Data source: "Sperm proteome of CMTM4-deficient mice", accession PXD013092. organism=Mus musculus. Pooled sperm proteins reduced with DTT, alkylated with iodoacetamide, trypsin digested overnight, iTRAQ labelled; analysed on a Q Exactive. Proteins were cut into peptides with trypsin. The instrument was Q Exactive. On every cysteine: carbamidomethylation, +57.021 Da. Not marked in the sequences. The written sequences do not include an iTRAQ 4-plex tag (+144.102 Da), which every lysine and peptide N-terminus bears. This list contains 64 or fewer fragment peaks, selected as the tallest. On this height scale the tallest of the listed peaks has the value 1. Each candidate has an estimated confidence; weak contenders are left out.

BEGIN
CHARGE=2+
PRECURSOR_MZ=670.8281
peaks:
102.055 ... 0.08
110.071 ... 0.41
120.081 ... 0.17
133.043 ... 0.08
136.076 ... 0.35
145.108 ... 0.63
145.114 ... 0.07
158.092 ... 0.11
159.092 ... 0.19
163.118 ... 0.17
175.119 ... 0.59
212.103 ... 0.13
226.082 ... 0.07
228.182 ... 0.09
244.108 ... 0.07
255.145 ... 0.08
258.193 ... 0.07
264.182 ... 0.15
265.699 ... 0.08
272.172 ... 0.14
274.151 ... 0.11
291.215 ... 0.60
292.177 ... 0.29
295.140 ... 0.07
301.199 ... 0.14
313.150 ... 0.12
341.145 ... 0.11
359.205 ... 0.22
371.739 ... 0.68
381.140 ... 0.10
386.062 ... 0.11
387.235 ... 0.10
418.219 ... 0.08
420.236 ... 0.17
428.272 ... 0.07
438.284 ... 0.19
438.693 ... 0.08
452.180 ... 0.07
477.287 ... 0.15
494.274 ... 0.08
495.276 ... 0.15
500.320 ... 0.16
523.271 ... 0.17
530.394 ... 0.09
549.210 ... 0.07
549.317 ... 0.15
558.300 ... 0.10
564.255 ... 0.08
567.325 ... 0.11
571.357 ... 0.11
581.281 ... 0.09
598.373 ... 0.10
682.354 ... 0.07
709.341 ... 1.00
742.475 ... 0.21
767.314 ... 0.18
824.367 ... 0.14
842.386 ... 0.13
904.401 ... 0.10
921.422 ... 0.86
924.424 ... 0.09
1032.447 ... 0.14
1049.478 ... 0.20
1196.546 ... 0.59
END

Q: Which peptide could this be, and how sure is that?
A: FQPDGAYGWR, probability 99%

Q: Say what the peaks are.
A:
  120.08 immonium F
  136.08 immonium Y
  145.11 cleaved tag
  158.09 y1-NH3
  159.09 immonium W
  175.12 y1
  264.18 a1
  292.18 b1
  341.15 QPD internal
  418.22 y3
  420.24 b2
  564.26 y4-NH3
  581.28 y4
  709.34 y6
  824.37 y7
  904.40 y8-NH3
  921.42 y8
  1032.45 y9-NH3
  1049.48 y9

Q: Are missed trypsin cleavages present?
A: No.

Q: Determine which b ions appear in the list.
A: b1 and b2.

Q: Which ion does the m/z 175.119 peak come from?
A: m/z 175.119 is identified as y1, representing the last residue (R), charge 1+.